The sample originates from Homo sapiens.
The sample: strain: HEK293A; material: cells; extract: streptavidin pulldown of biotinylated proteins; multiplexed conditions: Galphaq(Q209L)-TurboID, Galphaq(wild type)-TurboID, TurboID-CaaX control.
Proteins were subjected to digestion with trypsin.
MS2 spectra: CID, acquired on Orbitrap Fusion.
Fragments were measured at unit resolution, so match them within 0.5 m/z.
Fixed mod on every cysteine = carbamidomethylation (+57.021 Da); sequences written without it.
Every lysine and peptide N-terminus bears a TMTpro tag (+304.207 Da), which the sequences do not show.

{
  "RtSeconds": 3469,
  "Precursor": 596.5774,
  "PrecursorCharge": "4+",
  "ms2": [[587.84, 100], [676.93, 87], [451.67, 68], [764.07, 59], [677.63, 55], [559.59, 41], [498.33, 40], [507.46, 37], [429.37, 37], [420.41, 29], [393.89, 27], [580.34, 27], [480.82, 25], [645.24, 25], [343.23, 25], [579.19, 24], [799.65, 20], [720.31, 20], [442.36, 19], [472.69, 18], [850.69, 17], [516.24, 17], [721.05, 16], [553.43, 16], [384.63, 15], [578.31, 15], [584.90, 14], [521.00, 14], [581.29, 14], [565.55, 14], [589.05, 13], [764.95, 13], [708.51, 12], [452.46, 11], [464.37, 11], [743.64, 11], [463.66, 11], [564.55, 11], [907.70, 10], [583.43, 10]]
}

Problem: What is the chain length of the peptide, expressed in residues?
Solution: Residues: 13.

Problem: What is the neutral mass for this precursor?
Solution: Mass (neutral) 2382.280 Da, computed as (m/z − 1.00728) × 4.

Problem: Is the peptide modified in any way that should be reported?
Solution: None to report.

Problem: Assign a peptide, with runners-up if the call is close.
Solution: HQDTASSPKDQEK, high, 99%

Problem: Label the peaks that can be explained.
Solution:
y2	580.34
y3	708.51
y6 2+	676.93
y8 2+	764.07
y9 2+	799.65
y11 2+	907.70
b1	442.36
b3 2+	343.23
b4 2+	393.89
b5 2+	429.37
b6 2+	472.69
b7 2+	516.24
b10 3+	559.59
b7-H2O 2+	507.46
y6 3+ or y1	451.67

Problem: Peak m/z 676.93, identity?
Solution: m/z 676.93 = y6 2+; the last 6 residues (PKDQEK), charge 2+.

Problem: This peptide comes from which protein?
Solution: Rho GTPase-activating protein 12 (ARHGAP12, Q8IWW6), residues 454 to 466.

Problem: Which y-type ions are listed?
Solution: y2, y3, y6, y8, y9 and y11.

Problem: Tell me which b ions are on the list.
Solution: b1, b3, b4, b5, b6, b7 and b10.